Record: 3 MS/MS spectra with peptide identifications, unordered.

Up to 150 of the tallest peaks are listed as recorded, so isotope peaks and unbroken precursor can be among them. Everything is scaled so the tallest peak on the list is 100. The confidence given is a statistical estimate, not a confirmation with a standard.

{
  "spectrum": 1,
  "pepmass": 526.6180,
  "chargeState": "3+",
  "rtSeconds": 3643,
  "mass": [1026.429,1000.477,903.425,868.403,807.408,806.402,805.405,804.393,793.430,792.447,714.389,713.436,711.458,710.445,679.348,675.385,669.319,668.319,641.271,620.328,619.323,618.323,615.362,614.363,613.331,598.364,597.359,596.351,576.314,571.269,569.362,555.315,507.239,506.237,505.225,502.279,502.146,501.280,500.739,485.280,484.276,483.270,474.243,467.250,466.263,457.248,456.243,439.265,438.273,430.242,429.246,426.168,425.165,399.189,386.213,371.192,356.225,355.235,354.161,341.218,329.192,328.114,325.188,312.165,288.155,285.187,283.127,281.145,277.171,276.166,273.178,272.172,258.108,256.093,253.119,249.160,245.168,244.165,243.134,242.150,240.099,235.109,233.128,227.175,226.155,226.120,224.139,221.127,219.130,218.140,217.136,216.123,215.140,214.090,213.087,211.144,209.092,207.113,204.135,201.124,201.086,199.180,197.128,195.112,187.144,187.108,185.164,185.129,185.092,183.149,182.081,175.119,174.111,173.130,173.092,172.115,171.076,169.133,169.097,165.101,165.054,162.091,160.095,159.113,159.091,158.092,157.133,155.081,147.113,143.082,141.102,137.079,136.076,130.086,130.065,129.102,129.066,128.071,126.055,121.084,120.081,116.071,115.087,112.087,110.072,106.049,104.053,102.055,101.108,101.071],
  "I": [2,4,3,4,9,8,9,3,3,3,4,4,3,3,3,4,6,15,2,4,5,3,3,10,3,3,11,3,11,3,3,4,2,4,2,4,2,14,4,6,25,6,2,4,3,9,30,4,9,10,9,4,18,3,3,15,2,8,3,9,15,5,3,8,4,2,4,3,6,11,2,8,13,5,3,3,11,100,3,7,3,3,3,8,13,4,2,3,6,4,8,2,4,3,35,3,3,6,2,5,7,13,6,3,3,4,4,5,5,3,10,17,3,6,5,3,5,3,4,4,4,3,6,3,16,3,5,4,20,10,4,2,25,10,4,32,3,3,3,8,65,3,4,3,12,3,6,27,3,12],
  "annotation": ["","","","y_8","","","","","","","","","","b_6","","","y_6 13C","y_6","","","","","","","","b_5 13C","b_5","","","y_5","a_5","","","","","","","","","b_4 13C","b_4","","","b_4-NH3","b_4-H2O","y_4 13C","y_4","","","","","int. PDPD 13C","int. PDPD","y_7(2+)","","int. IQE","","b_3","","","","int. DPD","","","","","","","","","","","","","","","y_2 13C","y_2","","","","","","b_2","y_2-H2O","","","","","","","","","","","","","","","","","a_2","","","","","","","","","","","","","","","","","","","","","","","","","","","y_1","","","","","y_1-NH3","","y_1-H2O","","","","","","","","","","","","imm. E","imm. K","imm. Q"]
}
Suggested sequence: IIQEILAEPDPDPK [near certain]
PTMs: none; Measured neutral mass: 1576.832 Da; Residues the ladder does not order: P11-D12

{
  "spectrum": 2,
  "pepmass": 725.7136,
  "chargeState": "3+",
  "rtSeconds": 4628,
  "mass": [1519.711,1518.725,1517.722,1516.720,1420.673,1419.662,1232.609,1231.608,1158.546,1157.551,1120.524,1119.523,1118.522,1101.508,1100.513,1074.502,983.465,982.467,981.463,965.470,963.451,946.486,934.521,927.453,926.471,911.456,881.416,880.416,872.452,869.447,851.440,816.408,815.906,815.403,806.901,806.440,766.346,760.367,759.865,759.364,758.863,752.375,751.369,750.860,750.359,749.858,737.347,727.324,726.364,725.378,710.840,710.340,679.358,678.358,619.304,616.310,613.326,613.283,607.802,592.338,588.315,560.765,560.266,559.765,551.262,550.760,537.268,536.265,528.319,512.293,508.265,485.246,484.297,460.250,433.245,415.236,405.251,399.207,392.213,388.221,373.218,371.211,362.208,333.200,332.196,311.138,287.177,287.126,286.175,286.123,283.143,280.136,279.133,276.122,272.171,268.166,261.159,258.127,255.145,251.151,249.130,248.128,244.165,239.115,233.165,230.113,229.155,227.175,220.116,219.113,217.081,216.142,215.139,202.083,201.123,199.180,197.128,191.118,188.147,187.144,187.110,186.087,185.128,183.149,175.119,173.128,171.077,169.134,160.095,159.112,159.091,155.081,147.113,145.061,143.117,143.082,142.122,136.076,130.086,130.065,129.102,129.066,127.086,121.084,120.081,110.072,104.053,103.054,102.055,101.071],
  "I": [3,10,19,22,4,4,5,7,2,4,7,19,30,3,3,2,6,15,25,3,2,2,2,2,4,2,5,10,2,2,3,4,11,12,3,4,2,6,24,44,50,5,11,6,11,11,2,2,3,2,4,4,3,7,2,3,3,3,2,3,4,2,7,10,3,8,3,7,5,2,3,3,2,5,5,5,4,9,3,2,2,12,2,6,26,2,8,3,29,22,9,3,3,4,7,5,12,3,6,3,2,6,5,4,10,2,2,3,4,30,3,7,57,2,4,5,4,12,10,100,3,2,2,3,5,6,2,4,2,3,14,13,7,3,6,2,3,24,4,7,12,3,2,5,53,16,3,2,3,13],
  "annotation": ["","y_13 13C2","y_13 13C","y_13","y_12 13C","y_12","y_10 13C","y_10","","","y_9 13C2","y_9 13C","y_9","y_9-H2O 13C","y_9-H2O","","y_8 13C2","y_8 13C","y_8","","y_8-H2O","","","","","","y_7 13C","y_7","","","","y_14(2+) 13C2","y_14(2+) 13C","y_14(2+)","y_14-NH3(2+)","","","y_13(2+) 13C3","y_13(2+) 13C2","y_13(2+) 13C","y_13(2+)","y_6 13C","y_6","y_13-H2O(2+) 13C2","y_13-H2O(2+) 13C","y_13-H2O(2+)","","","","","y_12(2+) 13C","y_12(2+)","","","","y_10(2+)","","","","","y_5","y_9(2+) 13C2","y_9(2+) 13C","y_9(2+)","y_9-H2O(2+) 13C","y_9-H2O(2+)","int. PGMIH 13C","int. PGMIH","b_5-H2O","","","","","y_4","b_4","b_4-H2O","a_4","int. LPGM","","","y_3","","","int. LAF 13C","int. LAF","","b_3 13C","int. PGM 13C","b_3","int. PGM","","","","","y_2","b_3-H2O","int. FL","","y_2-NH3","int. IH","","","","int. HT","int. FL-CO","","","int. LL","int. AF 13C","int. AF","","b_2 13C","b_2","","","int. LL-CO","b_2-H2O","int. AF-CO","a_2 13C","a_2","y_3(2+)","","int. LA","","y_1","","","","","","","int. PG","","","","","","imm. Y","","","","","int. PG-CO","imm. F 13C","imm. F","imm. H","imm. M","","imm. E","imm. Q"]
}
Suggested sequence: TLAFLLPGMIHTEYQSTPR [near certain]
PTMs: none; Measured neutral mass: 2174.119 Da; Residues the ladder does not order: T1-L2, G8-M9

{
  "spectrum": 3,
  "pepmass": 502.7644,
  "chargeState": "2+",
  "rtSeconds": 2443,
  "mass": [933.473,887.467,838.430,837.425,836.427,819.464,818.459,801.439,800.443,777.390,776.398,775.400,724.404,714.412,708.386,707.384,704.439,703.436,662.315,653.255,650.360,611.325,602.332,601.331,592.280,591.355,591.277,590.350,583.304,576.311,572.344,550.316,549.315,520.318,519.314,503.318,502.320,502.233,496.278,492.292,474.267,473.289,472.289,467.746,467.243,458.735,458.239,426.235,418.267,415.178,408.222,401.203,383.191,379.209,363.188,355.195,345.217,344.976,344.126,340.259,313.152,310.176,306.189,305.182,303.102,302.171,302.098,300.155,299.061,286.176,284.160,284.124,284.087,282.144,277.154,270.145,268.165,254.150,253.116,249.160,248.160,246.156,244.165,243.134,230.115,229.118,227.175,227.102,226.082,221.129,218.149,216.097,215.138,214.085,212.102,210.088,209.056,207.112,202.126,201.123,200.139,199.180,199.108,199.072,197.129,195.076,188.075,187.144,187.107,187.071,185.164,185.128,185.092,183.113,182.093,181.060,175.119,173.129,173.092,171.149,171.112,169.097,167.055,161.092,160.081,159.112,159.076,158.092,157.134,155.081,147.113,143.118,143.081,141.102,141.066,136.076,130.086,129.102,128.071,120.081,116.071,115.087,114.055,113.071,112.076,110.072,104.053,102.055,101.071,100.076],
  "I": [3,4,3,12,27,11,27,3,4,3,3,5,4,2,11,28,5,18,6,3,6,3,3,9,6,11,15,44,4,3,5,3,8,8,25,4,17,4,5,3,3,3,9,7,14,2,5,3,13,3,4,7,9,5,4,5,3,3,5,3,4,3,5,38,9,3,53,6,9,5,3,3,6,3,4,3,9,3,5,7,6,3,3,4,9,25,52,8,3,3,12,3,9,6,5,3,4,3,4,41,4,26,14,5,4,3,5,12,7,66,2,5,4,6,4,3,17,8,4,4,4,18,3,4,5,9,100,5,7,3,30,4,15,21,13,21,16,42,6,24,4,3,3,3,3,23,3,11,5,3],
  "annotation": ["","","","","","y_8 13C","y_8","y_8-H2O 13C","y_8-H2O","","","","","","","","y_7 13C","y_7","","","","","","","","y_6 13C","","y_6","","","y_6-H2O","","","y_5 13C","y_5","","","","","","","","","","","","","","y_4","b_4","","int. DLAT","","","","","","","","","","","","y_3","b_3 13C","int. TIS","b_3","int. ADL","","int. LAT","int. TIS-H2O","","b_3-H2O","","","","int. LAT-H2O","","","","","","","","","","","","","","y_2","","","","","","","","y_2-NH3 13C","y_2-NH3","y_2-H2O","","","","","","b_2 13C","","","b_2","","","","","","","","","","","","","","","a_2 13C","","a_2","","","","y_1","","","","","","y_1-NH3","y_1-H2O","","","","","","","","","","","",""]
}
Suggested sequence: DADLATISAK [near certain]
PTMs: none; Measured neutral mass: 1003.514 Da; Residues the ladder does not order: D1-A2

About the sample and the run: The biological source of the sample is Drosophila melanogaster. Protease used: trypsin. How were the spectra acquired? On Q Exactive, using HCD.